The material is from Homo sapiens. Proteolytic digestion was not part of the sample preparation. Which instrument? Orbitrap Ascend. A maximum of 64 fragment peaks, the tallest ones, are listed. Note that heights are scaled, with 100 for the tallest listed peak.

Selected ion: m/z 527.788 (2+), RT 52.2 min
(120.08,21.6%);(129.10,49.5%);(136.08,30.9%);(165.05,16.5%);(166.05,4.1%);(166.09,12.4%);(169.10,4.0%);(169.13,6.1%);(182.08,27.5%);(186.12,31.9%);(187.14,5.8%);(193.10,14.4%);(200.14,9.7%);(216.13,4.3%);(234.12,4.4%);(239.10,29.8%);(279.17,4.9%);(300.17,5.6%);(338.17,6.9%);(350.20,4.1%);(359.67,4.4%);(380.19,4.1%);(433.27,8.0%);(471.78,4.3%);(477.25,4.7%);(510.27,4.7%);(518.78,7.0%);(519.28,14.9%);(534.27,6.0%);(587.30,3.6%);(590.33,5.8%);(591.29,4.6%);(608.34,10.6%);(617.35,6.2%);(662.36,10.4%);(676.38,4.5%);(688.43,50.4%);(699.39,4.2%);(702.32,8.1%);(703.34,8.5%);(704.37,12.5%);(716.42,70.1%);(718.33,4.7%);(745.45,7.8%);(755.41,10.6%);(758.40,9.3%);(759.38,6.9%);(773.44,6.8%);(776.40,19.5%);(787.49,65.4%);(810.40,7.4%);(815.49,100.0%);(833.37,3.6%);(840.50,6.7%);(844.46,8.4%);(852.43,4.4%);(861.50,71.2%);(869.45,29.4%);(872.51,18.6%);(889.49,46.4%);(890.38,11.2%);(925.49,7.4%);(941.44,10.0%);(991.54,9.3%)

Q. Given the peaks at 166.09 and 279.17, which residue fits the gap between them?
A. That is a gap of 113.08, so it matches leucine or isoleucine (L/I) (residue mass 113.08).

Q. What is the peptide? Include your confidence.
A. GKNFSKNIF
ID confidence: 0.99

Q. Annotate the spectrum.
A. 120.08 is Imm-F, 166.09 is y1, 169.10 is b2-NH3, 186.12 is b2, 279.17 is y2, 300.17 is b3, 477.25 is KNFS internal, 518.78 is prec-H2O 2+, 519.28 is prec-NH3 2+, 534.27 is b5, 590.33 is y5-H2O, 608.34 is y5, 662.36 is b6, 755.41 is y6, 758.40 is b7-H2O, 759.38 is b7-NH3, 776.40 is b7, 852.43 is y7-NH3, 861.50 is a8, 869.45 is y7, 889.49 is b8
Probable second peptide in the scan: KQRGFVVGY, 2+, precursor 527.30. Ions: 182.08 is y1, 239.10 is y2, 338.17 is y3, 617.35 is b5, 716.42 is b6, 815.49 is b7, 872.51 is b8, 925.49 is y8